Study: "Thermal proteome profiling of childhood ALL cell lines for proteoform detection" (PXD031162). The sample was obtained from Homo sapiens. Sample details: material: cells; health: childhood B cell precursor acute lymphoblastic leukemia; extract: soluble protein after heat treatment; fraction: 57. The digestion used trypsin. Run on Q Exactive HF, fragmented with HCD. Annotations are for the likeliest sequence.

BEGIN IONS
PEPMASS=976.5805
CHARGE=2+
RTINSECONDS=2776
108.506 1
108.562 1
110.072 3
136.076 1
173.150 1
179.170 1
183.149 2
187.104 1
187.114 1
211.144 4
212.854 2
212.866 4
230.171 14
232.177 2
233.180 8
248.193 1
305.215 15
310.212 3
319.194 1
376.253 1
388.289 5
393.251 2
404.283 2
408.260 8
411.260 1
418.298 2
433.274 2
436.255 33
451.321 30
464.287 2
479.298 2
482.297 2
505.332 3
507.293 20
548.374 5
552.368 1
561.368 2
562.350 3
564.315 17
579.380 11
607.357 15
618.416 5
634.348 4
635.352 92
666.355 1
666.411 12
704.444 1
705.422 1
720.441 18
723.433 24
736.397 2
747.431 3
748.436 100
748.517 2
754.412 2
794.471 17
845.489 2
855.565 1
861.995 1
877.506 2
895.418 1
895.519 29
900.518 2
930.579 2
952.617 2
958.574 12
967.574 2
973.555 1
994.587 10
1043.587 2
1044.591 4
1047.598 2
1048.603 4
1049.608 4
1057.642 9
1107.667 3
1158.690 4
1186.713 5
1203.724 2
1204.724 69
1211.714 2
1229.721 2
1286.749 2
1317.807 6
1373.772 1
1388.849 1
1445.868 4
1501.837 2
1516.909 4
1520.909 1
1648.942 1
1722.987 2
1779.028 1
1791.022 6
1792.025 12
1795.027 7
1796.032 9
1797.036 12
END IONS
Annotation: 451.321 y_1, 579.380 y_2, 666.411 y_3, 723.433 y_4, 794.471 y_5, 895.519 y_6, 994.587 y_7, 1107.667 y_8, 1204.724 y_9, 1317.807 y_10, 1388.849 y_11, 1445.868 y_12, 1516.909 y_13, 436.255 b_1, 507.293 b_2, 564.315 b_3, 635.352 b_4, 748.436 b_5, 845.489 b_6, 958.574 b_7, 1057.642 b_8, 1158.690 b_9, 1229.721 b_10, 1286.749 b_11, 1373.772 b_12, 1501.837 b_13, 561.368 y_2-H2O, 562.350 y_2-NH3, 705.422 y_4-H2O, 877.506 y_6-H2O, 1186.713 y_9-H2O, 1211.714 b_10-H2O, 408.260 a_1, 479.298 a_2, 607.357 a_4, 720.441 a_5, 930.579 a_7, 967.574 parent-H2O++, 183.149 int. IP-CO, 211.144 int. IP, 310.212 int. PLV, 411.260 int. PLVT, 482.297 int. PLVTA, 305.215 intact tag
Call: [+304.2071]-MAGAIPLVTAGSQK[+304.2071]
Confidence in the match: very strong
Elemental formula: C74[13C]14H152N18[15N]4O24S; Precursor error: +2.2 ppm; Share of listed intensity explained: 79%; Cleavages seen: 13 of 13; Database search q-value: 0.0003; Protein's organism: Homo sapiens; Measured neutral mass: 1951.146 Da